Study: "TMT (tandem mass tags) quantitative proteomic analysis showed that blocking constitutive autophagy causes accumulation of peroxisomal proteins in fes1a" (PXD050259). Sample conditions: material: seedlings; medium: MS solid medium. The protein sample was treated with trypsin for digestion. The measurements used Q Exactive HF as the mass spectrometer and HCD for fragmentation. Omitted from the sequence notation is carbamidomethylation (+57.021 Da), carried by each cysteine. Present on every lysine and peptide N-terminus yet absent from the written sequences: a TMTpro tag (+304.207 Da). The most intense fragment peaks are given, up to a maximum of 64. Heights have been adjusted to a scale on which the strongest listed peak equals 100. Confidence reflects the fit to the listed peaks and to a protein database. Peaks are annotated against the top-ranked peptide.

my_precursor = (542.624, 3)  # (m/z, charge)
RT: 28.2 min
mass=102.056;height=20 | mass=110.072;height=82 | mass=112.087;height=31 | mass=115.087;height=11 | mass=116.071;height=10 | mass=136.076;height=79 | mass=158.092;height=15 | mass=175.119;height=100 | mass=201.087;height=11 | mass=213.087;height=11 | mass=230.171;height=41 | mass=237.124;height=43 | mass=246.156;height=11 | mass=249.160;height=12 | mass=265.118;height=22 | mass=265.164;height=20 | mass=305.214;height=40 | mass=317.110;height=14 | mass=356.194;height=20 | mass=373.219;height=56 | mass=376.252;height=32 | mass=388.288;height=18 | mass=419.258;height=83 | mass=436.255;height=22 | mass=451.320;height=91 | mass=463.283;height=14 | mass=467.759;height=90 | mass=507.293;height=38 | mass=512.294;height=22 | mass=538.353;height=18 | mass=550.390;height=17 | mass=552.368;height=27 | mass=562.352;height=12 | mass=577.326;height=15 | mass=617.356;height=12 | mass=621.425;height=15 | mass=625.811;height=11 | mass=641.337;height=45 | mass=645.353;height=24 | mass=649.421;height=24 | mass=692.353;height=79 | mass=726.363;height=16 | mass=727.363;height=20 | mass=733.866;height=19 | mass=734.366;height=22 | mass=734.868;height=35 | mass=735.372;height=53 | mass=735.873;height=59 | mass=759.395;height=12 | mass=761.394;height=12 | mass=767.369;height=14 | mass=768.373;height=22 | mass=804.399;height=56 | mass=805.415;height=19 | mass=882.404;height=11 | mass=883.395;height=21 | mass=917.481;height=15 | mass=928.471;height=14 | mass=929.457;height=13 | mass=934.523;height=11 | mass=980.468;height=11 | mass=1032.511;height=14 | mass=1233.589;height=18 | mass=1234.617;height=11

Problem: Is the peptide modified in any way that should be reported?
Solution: None.

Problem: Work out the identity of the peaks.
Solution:
y1 +R 175.119
y3 +PT 373.219
y4^2 +R 265.164
y7^2 +LYE 467.759
y10^2 +SND 625.811
b1 +A 376.252
b2 +S 463.283
b3 +N 577.326
b4 +D 692.353
y1-NH3 158.092
y3-NH3 356.194
y4-NH3 512.294
y5-NH3 641.337
y6-NH3 804.399
y7-NH3 917.481
y8-NH3 1032.511
y10-NH3 1233.589
internal SND 317.110
imm E 102.056
imm R-NH3 112.087
imm Y 136.076
whole tag 305.214

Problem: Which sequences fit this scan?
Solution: ASNDLYERPTR (confident, 99%)

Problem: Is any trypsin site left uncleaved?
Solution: None present.

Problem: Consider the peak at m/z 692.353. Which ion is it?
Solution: The signal at m/z 692.353 corresponds to b4, namely the first 4 residues (ASND), charge 1+.

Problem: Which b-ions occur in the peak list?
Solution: b1, b2, b3 and b4.

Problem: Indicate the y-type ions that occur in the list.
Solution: y1, y3, y4, y7 and y10.